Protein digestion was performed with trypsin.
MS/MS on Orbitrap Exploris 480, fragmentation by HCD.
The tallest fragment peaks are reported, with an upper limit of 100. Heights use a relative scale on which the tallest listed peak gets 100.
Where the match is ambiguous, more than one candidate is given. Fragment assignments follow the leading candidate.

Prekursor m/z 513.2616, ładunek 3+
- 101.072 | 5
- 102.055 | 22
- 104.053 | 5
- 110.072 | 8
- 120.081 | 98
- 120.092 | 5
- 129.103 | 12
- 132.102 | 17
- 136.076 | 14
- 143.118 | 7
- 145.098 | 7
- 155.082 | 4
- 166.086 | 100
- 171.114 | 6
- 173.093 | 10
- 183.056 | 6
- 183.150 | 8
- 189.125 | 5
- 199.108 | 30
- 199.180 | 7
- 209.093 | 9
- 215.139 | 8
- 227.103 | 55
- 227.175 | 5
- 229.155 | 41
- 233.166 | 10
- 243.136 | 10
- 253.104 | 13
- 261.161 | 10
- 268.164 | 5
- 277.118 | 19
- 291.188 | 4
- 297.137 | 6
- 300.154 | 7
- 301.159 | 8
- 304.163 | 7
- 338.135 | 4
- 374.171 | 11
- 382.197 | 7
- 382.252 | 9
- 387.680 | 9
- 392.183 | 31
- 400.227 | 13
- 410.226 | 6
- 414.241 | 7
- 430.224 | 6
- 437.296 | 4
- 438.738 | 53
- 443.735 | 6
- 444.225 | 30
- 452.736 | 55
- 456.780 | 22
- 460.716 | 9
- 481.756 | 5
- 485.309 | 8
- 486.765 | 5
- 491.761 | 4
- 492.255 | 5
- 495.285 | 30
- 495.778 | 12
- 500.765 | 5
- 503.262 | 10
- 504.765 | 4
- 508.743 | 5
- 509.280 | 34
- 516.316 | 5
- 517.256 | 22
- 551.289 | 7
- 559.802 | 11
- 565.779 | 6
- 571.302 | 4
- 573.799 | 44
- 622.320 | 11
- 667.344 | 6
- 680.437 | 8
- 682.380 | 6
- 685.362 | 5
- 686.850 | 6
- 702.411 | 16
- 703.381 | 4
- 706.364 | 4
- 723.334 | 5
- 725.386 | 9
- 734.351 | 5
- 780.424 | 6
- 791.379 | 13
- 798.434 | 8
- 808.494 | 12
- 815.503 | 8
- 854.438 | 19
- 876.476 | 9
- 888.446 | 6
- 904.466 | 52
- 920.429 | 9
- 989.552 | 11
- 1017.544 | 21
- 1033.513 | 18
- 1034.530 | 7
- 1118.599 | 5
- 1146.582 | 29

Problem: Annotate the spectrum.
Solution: {"y1": 166.09, "y3": 392.18, "b3": 400.23, "b5": 571.30, "b6": 734.35, "b7": 791.38, "b8": 904.47, "b8^2": 452.74, "b9": 1017.54, "b9^2": 509.28, "b10": 1146.58, "b10^2": 573.80, "b11^2": 622.32, "b12^2": 686.85, "y2-H2O": 277.12, "y3-H2O": 374.17, "b7-NH3^2": 387.68, "b8-H2O^2": 443.74, "b8-NH3^2": 444.23, "b9-NH3^2": 500.77, "a6": 706.36, "a9": 989.55, "a10": 1118.60, "int(GL-CO)": 143.12, "int(GL)": 171.11, "int(EP-CO)": 199.11, "int(LI-CO)": 199.18, "int(EP-H2O)": 209.09, "int(IE-CO)": 215.14, "int(EP)": 227.10, "int(LI)": 227.18, "int(IE)": 243.14, "imm(E)": 102.06, "imm(F)": 120.08, "imm(Y)": 136.08}

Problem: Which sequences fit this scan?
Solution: {"RKDGNYGLIEPEF": "99%"}

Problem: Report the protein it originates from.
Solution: Ribosome hibernation promoting factor (hpf, A0A1M6BYM2, Desulfofundulus thermosubterraneus), residues 161 to 173.